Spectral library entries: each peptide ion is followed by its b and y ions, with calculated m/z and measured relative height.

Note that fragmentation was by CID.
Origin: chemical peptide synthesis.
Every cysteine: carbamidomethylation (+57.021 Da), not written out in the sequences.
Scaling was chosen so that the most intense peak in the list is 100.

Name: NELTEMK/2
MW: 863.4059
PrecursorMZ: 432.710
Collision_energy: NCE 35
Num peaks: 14
147.1128 8 y1
244.0928 40 b2
254.6254 3 y4++
278.1533 8 y2
311.1674 3 y5++
357.1768 19 b3
375.6888 8 y6++
407.1959 8 y3
458.2245 4 b4
508.2436 34 y4
587.2672 5 b5
621.3276 100 y5
718.3076 7 b6
750.3702 7 y6

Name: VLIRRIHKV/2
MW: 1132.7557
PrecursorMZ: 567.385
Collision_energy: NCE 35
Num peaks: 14
213.1598 2 b2
246.1812 6 y2
383.2401 4 y3
404.7668 1 y6++
444.7982 15 b7++
461.3089 4 y7++
482.3449 4 b4
496.3242 4 y4
508.8456 100 b8++
517.8509 76 y8++
638.4460 2 b5
652.4253 6 y5
751.5301 2 b6
888.5890 1 b7

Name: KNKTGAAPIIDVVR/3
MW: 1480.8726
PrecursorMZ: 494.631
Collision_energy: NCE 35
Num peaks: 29
175.1190 3 y1
243.1452 3 b2
274.1874 3 y2
300.6768 1 b6++
301.1870 7 y5++
336.1954 7 b7++
357.7291 1 y6++
371.2401 6 b3
373.2558 21 y3
384.7218 18 b8++
406.2554 100 y7++
441.7740 55 y8++
472.2878 6 b4
477.2926 19 y9++
488.2827 28 y4
529.3093 3 b5
555.3193 16 b11++
556.3271 3 y11++
600.3464 7 b6
601.3668 97 y5
604.8535 4 b12++
620.3746 6 y12++
654.3877 18 b13++
671.3835 57 b7
677.3961 37 y13++
714.4509 22 y6
811.5036 31 y7
881.5203 4 b9
882.5407 6 y8

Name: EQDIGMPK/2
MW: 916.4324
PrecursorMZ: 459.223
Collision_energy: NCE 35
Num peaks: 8
147.1128 1 y1
244.1656 41 y2
258.1085 1 b2
375.2061 9 y3
432.2275 100 y4
545.3116 5 y5
660.3385 12 y6
674.2814 3 b6

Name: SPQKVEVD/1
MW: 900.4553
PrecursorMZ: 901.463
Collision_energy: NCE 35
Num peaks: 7
313.1506 1 b3
441.2456 7 b4
540.3140 15 b5
589.3192 7 y5
669.3566 24 b6
717.3777 5 y6
768.4250 100 b7

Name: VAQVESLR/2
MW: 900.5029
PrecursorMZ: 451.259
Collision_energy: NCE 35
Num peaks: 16
171.1128 20 b2
175.1190 12 y1
252.6425 1 y4++
288.2030 7 y2
299.1714 33 b3
366.2060 100 y6++
375.2350 27 y3
398.2398 25 b4
401.7245 13 y7++
504.2776 53 y4
527.2824 11 b5
603.3461 75 y5
614.3144 3 b6
727.3985 2 b7
731.4046 51 y6
802.4418 10 y7

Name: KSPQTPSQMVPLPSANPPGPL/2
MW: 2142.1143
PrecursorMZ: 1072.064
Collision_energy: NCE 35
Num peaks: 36
383.2289 6 y4
441.2456 2 b4
480.2816 100 y5
542.2933 6 b5
591.3028 2 b11++
594.3246 13 y6
639.3461 6 b6
665.3617 6 y7
696.3712 3 b13++
726.3781 6 b7
739.8872 6 b14++
752.3937 14 y8
775.4058 5 b15++
832.4272 10 b16++
849.4465 94 y9
854.4366 10 b8
880.9536 11 b17++
929.4800 3 b18++
957.9907 48 b19++
962.5306 17 y10
985.4772 17 b9
1006.5172 100 b20++
1059.5834 81 y11
1084.5455 63 b10
1158.6517 13 y12
1181.5983 2 b11
1289.6923 6 y13
1294.6824 84 b12
1417.7509 3 y14
1478.7672 3 b14
1549.8043 14 b15
1601.8356 16 y16
1663.8472 97 b16
1702.8833 3 y17
1760.9000 3 b17
1914.9742 2 b19

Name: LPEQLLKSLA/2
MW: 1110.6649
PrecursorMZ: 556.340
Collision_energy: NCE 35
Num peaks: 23
203.1390 6 y2
211.1441 5 b2
266.1787 4 y5++
290.1711 7 y3
340.1867 10 b3
386.7500 1 y7++
411.7578 6 b7++
418.2660 31 y4
451.2713 7 y8++
455.2738 35 b8++
468.2453 28 b4
499.7977 64 y9++
511.8159 100 b9++
531.3501 30 y5
581.3293 53 b5
644.4341 15 y6
694.4134 78 b6
772.4927 10 y7
822.5084 36 b7
901.5353 21 y8
909.5404 31 b8
998.5881 7 y9
1022.6245 4 b9

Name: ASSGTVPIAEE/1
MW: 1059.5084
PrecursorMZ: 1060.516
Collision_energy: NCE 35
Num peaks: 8
503.2460 2 b6
558.2770 100 y5
657.3454 4 y6
713.3828 7 b8
784.4199 7 b9
815.4146 2 y8
902.4465 7 y9
913.4625 10 b10

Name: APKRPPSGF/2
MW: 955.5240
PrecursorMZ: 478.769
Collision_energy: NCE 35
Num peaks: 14
166.0863 2 y1
169.0972 3 b2
223.1077 1 y2
297.1921 2 b3
367.7190 3 b7++
394.7243 37 y7++
396.2298 5 b8++
443.2507 100 y8++
453.2932 13 b4
504.2453 24 y5
660.3464 18 y6
788.4413 18 y7
791.4523 1 b8
885.4941 2 y8

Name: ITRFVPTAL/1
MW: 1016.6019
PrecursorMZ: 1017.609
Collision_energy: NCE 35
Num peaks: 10
371.2401 11 b3
401.2395 18 y4
500.3079 3 y5
518.3085 11 b4
617.3770 19 b5
714.4297 2 b6
803.4774 6 y7
815.4774 7 b7
886.5145 26 b8
904.5251 100 y8

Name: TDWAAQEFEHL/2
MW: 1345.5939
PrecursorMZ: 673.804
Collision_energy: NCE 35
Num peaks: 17
217.0819 3 b2
269.1608 7 y2
398.2034 7 y3
403.1612 14 b3
472.7273 5 y8++
474.1983 22 b4
545.2354 51 b5
565.7669 92 y9++
608.2569 100 b10++
623.2804 3 y10++
802.3730 54 y6
873.4101 63 y7
944.4472 38 y8
949.4050 5 b8
1078.4476 7 b9
1130.5265 13 y9
1215.5065 2 b10

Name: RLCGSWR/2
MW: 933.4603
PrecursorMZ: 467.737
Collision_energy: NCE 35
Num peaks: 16
175.1190 52 y1
244.1259 4 b4++
253.1295 8 y4++
270.1924 9 b2
287.6419 2 b5++
361.1983 12 y2
380.6816 3 b6++
389.6869 3 y6++
430.2231 21 b3
448.2303 8 y3
487.2446 15 b4
505.2518 22 y4
574.2766 73 b5
665.2824 54 y5
760.3559 100 b6
778.3665 74 y6

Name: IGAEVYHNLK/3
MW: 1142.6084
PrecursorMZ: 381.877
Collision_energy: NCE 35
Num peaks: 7
171.1128 2 b2
442.7167 2 b8++
451.7402 3 y7++
487.2587 20 y8++
511.2987 2 y4
515.7695 100 y9++
674.3621 2 y5